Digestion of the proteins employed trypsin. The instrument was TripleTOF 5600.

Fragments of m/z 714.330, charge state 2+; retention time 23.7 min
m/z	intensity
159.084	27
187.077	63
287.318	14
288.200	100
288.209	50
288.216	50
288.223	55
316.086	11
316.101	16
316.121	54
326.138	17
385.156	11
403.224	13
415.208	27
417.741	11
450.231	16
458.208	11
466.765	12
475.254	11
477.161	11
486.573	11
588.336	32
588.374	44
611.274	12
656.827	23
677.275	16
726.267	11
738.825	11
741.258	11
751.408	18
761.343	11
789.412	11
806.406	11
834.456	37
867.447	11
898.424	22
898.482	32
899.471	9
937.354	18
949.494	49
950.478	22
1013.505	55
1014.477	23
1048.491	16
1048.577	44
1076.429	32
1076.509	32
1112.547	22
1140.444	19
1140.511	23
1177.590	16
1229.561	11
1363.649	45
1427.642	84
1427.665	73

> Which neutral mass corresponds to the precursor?
From (m/z − 1.00728) × 2 we get 1426.645 Da.

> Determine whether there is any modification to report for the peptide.
Yes, report oxidation on M6.

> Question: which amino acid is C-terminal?
It is arginine (R).

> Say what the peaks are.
{"b2": 187.077, "y2": 288.200, "b3": 316.121, "y3": 403.224, "y5": 588.336, "y11(2+)": 656.827, "y6": 751.408, "y7-CH4SO": 834.456, "y7": 898.424, "y8": 1013.505, "y9": 1112.547, "b10": 1140.444, "y10-CH4SO": 1177.590, "precursor": 1427.642}

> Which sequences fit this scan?
DAEVDM[Oxidation]YGKDIR
Reliability: 99%

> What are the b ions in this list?
b2, b3 and b10.

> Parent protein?
3-hydroxyindolin-2-one monooxygenase (CYP71C1, Q43250, Zea mays), residues 448 to 459 (not unique: other genes encoding it, 2).

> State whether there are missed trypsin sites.
Yes, 1; the enzyme did not cut after K9.

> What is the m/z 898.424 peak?
The ion observed at m/z 898.424 is y7. It represents the last 7 residues (MYGKDIR), charge 1+.